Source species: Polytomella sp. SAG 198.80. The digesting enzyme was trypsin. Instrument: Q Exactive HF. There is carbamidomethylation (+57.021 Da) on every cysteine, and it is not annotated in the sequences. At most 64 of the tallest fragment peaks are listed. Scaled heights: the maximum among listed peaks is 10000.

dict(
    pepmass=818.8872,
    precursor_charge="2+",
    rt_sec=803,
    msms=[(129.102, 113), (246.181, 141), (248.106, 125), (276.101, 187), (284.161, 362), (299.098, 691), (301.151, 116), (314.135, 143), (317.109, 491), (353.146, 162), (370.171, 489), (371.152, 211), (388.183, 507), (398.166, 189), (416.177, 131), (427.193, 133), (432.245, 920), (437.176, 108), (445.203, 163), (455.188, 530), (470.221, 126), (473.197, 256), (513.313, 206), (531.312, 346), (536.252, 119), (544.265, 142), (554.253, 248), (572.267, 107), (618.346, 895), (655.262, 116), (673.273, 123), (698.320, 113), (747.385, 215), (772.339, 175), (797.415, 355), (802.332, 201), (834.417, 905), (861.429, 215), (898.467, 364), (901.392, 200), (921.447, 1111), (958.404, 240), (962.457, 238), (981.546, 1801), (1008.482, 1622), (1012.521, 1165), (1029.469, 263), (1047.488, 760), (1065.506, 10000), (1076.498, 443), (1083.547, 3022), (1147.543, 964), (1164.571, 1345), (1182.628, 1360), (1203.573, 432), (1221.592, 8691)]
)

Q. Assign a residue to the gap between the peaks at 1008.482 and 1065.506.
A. The observed gap, 57.024, agrees with the residue mass of glycine (G), 57.021.

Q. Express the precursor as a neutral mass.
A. Result 1635.760 Da; calc: (m/z − 1.00728) × 2.

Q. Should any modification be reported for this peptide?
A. No reportable modification.

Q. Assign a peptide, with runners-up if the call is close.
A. DGSGVGVGSSSESVGEVK [99%]

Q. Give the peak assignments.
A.
129.102 → y1-H2O
246.181 → y2
299.098 → b4-H2O
301.151 → internal GSGV
317.109 → b4
388.183 → a5
398.166 → b5-H2O
416.177 → b5
432.245 → y4
445.203 → a6
455.188 → b6-H2O
473.197 → b6
531.312 → y5
554.253 → b7-H2O
572.267 → b7
618.346 → y6
747.385 → y7
834.417 → y8
921.447 → y9
1008.482 → y10
1047.488 → y11-H2O
1065.506 → y11
1147.543 → y12-NH3
1164.571 → y12
1203.573 → y13-H2O
1221.592 → y13

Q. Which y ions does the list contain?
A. y2, y4, y5, y6, y7, y8, y9, y10, y11, y12 and y13.

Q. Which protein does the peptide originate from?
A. Cytosol aminopeptidase domain-containing protein (PPAR00522_LOCUS12525, A0A7S0V3D5, Polytomella parva), residues 321 to 338.